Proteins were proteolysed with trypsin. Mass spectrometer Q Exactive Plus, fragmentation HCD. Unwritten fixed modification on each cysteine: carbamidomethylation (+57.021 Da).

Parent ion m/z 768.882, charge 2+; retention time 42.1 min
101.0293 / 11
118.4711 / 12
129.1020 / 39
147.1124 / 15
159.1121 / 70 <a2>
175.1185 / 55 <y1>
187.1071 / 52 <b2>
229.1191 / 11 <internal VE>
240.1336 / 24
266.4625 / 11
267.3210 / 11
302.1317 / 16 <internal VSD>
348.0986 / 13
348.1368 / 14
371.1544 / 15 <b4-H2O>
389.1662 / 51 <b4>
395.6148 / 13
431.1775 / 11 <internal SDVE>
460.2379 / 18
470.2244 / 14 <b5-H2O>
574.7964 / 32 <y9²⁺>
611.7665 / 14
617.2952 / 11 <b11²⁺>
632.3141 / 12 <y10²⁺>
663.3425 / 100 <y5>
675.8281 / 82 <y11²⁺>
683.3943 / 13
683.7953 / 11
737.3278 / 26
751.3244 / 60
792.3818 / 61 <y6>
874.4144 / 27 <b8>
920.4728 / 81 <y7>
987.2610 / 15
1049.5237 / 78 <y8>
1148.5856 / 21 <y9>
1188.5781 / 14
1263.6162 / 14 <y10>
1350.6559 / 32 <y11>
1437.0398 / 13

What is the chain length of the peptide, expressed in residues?
Residues: 13.

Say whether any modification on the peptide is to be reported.
Negative.

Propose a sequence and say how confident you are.
1. SVSDVEKEPYVER (almost certain)

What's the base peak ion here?
The peak at m/z 663.3425 is assigned to y5, which represents the last 5 residues (PYVER), charge 1+.

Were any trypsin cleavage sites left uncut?
The number of missed sites is 1: after K7.

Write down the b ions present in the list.
b2, b4, b8 and b11.